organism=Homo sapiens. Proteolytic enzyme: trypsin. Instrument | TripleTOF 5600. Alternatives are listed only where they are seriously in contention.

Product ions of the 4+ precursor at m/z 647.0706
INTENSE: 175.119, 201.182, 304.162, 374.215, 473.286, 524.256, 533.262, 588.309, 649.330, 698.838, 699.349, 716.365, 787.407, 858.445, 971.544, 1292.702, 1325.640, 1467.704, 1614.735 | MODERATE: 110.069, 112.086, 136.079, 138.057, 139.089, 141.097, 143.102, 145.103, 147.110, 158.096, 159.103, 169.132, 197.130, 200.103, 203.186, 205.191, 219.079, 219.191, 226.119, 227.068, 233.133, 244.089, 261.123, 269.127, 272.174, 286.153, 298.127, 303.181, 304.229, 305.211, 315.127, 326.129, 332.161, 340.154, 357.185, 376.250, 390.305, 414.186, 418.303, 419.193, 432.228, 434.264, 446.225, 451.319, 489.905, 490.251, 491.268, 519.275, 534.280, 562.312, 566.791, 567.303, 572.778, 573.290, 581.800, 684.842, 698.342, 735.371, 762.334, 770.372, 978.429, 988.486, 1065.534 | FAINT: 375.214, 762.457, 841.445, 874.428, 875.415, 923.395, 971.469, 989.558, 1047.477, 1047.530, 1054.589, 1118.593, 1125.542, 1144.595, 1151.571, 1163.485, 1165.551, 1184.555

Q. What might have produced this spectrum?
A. (+304.21)-ADRDESSPYAAM(+15.99)LAAQDVAQR, 99%

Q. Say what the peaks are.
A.
  112.086 immonium R-NH3
  158.096 y1-NH3
  175.119 y1
  200.103 internal-AQ
  219.079 internal-AM(+15.99)
  261.123 internal-PY
  286.153 y2-NH3
  303.181 y2
  305.211 intact tag
  332.161 internal-PYA
  357.185 y3-NH3
  374.215 y3
  376.250 b1
  419.193 internal-SPYA
  446.225 b5++
  473.286 y4
  491.268 b2
  524.256 b7-H2O++
  533.262 b7++
  572.778 b8-H2O++
  588.309 y5
  698.838 b10++
  699.349 y6-NH3
  716.365 y6
  770.372 y7-NH3
  787.407 y7
  858.445 y8
  874.428 b5-NH3
  971.544 y9
  1325.640 b9
  1467.704 b11
  1614.735 b12

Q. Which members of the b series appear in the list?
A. b1, b2, b5, b7, b9, b10, b11 and b12.

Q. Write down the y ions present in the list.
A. y1, y2, y3, y4, y5, y6, y7, y8 and y9.

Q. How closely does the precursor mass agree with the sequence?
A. Calc. m/z 647.0696, error +1.5 ppm.

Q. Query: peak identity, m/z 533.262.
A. At m/z 533.262: b7++, corresponding to the first 7 residues (ADRDESS), charge 2+.